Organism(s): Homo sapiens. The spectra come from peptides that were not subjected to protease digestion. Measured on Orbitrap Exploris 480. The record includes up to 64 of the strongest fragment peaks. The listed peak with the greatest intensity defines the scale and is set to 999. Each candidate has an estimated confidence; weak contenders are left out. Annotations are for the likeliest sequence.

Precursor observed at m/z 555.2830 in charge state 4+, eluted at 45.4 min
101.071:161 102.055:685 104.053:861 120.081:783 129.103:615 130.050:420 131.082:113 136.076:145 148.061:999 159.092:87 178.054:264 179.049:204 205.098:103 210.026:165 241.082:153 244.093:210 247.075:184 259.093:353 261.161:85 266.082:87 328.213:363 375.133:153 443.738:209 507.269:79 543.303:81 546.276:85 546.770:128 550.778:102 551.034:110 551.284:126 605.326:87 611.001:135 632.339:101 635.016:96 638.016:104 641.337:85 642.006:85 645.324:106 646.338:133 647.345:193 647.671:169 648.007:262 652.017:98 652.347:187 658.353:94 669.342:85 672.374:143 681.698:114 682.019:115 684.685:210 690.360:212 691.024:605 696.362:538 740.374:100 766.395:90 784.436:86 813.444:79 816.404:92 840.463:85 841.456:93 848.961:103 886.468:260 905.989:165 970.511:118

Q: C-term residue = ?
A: The residue is glutamate (E).

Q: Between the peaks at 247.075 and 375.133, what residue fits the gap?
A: The interval measures 128.058 and matches glutamine (Q), residue mass 128.059.

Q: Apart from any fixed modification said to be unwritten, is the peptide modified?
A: No.

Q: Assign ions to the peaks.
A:
m/z 148.061: y1
m/z 645.324: y11++
m/z 766.395: y13++
m/z 696.362: y18+++
m/z 247.075: b2
m/z 375.133: b3
m/z 816.404: b7
m/z 551.284: b10++
m/z 543.303: b14+++
m/z 605.326: b16+++
m/z 648.007: b17+++
m/z 691.024: b18+++
m/z 130.050: y1-H2O
m/z 259.093: y2-H2O
m/z 970.511: y8-H2O
m/z 669.342: b6-H2O
m/z 550.778: precursor-H2O++++
m/z 551.034: precursor-NH3++++
m/z 244.093: DQ internal
m/z 101.071: immonium Q
m/z 102.055: immonium E
m/z 104.053: immonium M

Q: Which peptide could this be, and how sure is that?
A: MDQLAKELTAEKRLEGQEE
Assignment confidence: almost certain, 99%

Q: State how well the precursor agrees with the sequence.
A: Theoretical m/z = 555.2810, thus error = +3.7 ppm.

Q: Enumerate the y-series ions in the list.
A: y1, y11, y13 and y18.

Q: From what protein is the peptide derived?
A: Chromogranin-A (CHGA, P10645), residues 345 to 363.

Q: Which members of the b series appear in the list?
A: b2, b3, b7, b10, b14, b16, b17 and b18.